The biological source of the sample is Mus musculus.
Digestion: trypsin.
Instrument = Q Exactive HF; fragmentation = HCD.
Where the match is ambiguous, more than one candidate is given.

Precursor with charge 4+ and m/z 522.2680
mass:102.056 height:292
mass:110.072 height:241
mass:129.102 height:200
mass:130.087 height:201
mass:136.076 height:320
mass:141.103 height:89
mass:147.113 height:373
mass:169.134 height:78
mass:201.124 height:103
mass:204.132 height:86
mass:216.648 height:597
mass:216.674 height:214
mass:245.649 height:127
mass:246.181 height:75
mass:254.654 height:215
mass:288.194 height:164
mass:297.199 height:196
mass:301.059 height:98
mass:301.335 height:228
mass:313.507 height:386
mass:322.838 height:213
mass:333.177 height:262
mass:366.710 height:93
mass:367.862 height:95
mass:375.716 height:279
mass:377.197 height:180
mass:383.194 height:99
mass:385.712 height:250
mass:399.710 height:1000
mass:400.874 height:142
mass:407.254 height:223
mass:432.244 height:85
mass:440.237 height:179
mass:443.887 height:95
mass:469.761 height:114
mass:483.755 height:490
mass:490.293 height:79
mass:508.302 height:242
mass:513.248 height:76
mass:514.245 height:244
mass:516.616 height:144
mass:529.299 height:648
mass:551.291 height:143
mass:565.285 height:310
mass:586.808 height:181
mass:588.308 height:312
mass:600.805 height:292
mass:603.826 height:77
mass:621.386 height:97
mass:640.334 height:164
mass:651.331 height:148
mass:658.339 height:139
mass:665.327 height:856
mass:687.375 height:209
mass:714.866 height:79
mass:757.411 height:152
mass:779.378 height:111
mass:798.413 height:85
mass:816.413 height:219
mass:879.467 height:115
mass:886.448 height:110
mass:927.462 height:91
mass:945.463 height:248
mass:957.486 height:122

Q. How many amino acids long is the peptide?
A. 19 amino acid residues.

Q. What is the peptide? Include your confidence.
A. FRRGSGHPAYAEVEPVGEK, 99%

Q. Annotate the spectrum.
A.
imm(E)	102.056
imm(H)	110.072
y1-H2O	129.102
y1-NH3	130.087
imm(Y)	136.076
y1	147.113
b9^3	322.838
y3	333.177
b10^3	377.197
int EPVG	383.194
b7^2	399.710
b11^3	400.874
y4	432.244
b12^3	443.887
b9^2	483.755
y5	529.299
b10^2	565.285
b11^2	600.805
y6-H2O	640.334
y6	658.339
b12^2	665.327
b13^2	714.866
y7	757.411
b14^2	779.378
b7	798.413
y8	886.448
y9	957.486
Probable co-eluting peptide: RLHTLEEVNNNVK [z=3] - y2 246.181, b3 407.254, b4 508.302, y5 588.308, b5 621.386, y6 687.375, b7 879.467, y8 945.463